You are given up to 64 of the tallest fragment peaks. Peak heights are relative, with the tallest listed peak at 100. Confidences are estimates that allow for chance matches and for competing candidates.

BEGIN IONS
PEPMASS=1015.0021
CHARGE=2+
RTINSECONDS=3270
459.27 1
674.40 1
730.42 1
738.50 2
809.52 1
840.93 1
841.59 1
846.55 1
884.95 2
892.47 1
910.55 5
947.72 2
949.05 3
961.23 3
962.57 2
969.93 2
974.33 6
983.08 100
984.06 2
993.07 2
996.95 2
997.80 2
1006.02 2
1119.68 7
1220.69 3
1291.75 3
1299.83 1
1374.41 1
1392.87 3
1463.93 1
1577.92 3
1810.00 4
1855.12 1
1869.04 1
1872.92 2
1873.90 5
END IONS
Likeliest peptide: [TMTpro]-M[Oxidation]NATATPYEAAEAAAAR
Confidence in the match: confident
Modifications: a TMTpro tag on the N-terminus and oxidation on M1 | Formula: C79[13C]7H138N22[15N]2O30S | Explained intensity: 16% | Bonds covered: 5 of 16 | Source protein: Purine nucleoside phosphorylase (DEJ46_14590, A0A5P2APT3) | Protein's organism: Streptomyces venezuelae | Precursor neutral mass: 2027.990 Da | Stretches of unproven order: N2-A3, P7-R17
Marked peaks: y11 (1119.68); y12 (1220.69); y13 (1291.75); y14 (1392.87); y16 (1577.92); b4 (738.50); b5 (809.52); b6 (910.55); parent-18^2 (1006.02)

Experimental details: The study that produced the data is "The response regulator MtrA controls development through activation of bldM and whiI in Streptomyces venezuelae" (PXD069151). This one is from Streptomyces venezuelae. Conditions of this sample: strain: NRRL B-65442; material: mycelium from agar colonies; time: 5 days; mixed channels: wild type and mtrA deletion, each on MYM agar and R2YE agar; genome: NZ_CP018074.1. The proteins had been digested by trypsin. Mass spectrometer: Orbitrap Eclipse. Fragmentation method: CID. Fragment m/z values are accurate only to about 0.5.